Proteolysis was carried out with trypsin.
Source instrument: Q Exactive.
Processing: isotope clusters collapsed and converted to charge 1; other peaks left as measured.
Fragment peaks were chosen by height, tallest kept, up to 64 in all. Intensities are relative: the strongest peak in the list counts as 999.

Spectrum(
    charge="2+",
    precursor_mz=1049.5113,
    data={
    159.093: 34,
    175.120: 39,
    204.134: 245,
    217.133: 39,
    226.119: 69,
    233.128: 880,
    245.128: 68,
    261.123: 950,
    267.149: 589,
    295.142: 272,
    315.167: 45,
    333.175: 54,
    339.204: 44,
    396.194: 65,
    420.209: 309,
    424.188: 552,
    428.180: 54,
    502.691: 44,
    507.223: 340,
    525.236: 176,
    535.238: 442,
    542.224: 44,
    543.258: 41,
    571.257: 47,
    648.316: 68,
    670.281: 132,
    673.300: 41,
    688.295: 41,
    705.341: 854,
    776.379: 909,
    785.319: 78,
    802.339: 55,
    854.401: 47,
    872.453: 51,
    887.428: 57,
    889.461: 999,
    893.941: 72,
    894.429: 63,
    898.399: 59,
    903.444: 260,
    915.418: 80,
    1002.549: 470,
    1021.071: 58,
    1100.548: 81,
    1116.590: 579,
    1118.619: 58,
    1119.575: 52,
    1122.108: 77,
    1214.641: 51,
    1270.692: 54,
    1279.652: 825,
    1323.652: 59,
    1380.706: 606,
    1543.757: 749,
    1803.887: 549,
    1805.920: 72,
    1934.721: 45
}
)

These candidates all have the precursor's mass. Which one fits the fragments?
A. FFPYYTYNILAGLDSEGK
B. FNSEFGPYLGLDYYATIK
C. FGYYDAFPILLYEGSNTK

Option A: FFPYYTYNILAGLDSEGK. How many b and y ions does each candidate match? 15 for A, 0 for B and 0 for C.

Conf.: 0.99
Matched peaks:
889.461	y9
261.123	internal PY
776.379	y8
233.128	internal PY-CO
705.341	y7
1279.652	y12
1543.757	y14
1380.706	y13
267.149	a2
1116.590	y11
424.188	internal PYY
1803.887	y16
1002.549	y10
535.238	y5
420.209	y4
295.142	b2
204.134	y2
525.236	internal PYYT
893.941	y16-NH3++
245.128	internal FP
648.316	y6
802.339	internal PYYTYN
428.180	internal YYT
333.175	y3
571.257	internal FPYY
315.167	y3-H2O
542.224	internal YTYN
688.295	internal PYYTY
217.133	internal FP-CO